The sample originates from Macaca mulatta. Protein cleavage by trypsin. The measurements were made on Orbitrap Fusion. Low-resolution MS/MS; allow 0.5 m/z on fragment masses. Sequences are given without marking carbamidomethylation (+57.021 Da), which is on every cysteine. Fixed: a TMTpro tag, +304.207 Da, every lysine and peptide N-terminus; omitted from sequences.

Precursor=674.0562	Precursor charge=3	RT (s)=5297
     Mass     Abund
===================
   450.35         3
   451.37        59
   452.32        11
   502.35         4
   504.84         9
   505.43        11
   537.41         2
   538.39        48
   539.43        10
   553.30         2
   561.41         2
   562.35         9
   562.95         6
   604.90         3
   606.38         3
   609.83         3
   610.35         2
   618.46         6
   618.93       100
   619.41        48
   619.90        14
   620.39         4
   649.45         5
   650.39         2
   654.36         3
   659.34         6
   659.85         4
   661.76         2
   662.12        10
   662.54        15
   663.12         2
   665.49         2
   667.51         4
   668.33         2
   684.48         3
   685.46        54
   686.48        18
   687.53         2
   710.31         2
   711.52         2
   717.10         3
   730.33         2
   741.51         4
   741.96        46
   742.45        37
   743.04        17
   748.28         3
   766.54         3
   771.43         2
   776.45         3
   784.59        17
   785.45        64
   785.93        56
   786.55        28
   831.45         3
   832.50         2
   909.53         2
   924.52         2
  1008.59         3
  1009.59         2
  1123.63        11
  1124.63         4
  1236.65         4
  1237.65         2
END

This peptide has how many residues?
Number of residues: 13.

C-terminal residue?
The residue is lysine (K).

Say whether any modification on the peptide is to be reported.
Nope.

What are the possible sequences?
TVTSTDVDIVFSK
Probability correct: 99%
Not ruled out: none found

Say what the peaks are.
y1 451.37, y1 13C 452.32, b7^2 504.84, b2 505.43, y2 538.39, y2 13C 539.43, b8-18^2 553.30, b8^2 562.35, y8-18^2 604.90, b3 606.38, b9-18^2 609.83, b9^2 618.93, y3-18 667.51, y3-18 13C 668.33, y3 685.46, y3 13C 686.48, b11^2 741.96, y4 784.59, b12^2 785.45, b6 909.53, b7 1008.59, b7 13C 1009.59, b8 1123.63, b8 13C 1124.63, b9 1236.65, b9 13C 1237.65